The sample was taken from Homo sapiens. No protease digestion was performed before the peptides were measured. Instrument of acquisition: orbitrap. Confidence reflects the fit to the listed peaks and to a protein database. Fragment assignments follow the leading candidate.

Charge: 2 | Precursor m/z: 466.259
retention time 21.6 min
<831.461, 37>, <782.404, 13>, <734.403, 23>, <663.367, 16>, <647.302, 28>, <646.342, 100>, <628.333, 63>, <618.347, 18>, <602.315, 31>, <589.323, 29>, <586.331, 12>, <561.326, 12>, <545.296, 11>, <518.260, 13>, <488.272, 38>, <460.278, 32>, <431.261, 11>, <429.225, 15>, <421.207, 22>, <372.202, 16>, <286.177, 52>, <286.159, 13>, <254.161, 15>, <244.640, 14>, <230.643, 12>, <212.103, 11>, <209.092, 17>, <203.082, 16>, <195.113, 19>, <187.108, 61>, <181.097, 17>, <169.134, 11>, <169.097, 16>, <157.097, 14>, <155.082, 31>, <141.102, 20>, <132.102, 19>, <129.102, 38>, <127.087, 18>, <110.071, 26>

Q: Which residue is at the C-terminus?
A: The residue is leucine or isoleucine (L/I).

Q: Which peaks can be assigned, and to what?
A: y1 = 132.102; y3 = 286.177; b2 = 254.161; b4 = 488.272; b4²⁺ = 244.640; b5 = 589.323; b6 = 646.342; b7²⁺ = 372.202; b5-H2O²⁺ = 286.159; b6-H2O = 628.333; b8-H2O = 782.404; a4 = 460.278; a5 = 561.326; a6 = 618.347; int(GP-CO) = 127.087; int(GP) = 155.082; int(PP) = 195.113; int(GPG) = 212.103; immonium H = 110.071

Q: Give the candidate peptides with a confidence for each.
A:
1. RPPHTGPGL | 0.99

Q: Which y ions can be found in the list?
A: y1 and y3.

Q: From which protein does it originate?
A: Transmembrane protein PVRIG (PVRIG, Q6DKI7), residues 299 to 307.

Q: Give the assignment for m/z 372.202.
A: You are looking at b7²⁺ at m/z 372.202, which corresponds to the first 7 residues (RPPHTGP), charge 2+.

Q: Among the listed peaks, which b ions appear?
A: b2, b4, b5, b6 and b7.